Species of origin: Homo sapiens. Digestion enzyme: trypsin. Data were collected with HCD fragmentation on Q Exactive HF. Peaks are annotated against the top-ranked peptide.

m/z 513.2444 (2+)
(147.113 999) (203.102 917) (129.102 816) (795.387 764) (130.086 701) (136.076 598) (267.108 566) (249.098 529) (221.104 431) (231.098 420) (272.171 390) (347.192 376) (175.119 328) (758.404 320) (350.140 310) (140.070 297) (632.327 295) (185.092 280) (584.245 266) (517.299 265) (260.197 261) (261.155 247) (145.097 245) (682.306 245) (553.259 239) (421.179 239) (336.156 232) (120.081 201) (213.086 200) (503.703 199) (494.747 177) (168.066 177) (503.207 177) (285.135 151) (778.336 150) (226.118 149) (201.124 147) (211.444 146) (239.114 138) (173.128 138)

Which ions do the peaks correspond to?
y1-H2O 129.102, y1-NH3 130.086, immonium Y 136.076, y1 147.113, a2 203.102, b2-H2O 213.086, b2 231.098, y2 261.155, y4 553.259, y5 682.306, y6 795.387

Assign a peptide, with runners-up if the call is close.
1. ETLEEYNK (confidence 90%)
2. TEYDAVAEK (confidence 5%)

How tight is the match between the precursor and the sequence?
The m/z calculates to 513.2429, so the error is +2.9 ppm.

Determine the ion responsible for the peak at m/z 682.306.
At m/z 682.306: y5, corresponding to the last 5 residues (EEYNK), charge 1+.

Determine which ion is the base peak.
Peak at m/z 147.113, assigned y1: the last residue (K), charge 1+.